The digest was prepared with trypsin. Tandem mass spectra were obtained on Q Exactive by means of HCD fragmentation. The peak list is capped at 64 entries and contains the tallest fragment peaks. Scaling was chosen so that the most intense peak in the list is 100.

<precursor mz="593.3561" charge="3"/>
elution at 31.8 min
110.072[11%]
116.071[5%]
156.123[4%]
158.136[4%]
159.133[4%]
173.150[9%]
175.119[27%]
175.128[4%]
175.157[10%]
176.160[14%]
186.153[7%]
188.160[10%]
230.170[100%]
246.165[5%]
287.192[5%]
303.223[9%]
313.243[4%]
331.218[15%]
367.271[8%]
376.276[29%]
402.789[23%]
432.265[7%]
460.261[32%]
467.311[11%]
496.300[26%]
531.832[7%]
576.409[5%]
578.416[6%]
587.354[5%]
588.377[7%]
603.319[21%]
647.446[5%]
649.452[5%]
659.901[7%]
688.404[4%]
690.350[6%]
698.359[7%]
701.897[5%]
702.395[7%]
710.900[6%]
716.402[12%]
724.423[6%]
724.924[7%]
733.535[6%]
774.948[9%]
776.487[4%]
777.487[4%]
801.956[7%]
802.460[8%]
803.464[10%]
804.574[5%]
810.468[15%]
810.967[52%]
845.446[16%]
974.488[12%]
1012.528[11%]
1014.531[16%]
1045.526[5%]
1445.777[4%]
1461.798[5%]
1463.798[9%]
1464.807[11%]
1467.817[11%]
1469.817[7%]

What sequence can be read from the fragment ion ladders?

With a charge of 3+, the precursor at m/z 593.3561 amounts to 1777.046 Da as a neutral molecule.

The y series is read from the C-terminus and starts from water plus a proton (19.018):
y1 376.276: +357.258 = K(+229.16)
y2 733.535: +357.259 = K(+229.16)
y3 804.574: +71.039 = A
Intact peptide (MH+) less the final y ion: 973.48 = residues left unassigned

From a start of one proton (1.007), the b ions read from the N-terminal end:
b1 331.218: +330.211 = T with the terminal +229.16
b2 460.261: +129.043 = E
b3 603.319: +143.058 = E(+14.02)
b4 716.402: +113.083 = L/I
b5 845.446: +129.044 = E
b6 974.488: +129.042 = E
b7 1045.526: +71.038 = A
Gap from the last b ion to MH+ - H2O: 714.52 = tentatively K(+229.16) + K(+229.16)

The spectrum is assigned to (+229.16)-TEE(+14.02)LEEAK(+229.16)K(+229.16), calculated mass 1777.044 Da. The ladders do not distinguish L from I.

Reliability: 90%
Annotation: 230.170 -> whole tag | 303.223 -> a1+ | 331.218 -> b1+ | 367.271 -> y2++ | 376.276 -> y1+ | 402.789 -> y3++ | 432.265 -> a2+ | 460.261 -> b2+ | 467.311 -> y4++ | 531.832 -> y5++ | 587.354 -> precursor-H2O+++ | 588.377 -> y6++ | 603.319 -> b3+ | 659.901 -> y7++ | 688.404 -> a4+ | 701.897 -> b8++ | 702.395 -> b8++ isotope | 716.402 -> b4+ | 724.423 -> y8++ | 724.924 -> y8++ isotope | 733.535 -> y2+ | 804.574 -> y3+ | 845.446 -> b5+ | 974.488 -> b6+ | 1045.526 -> b7+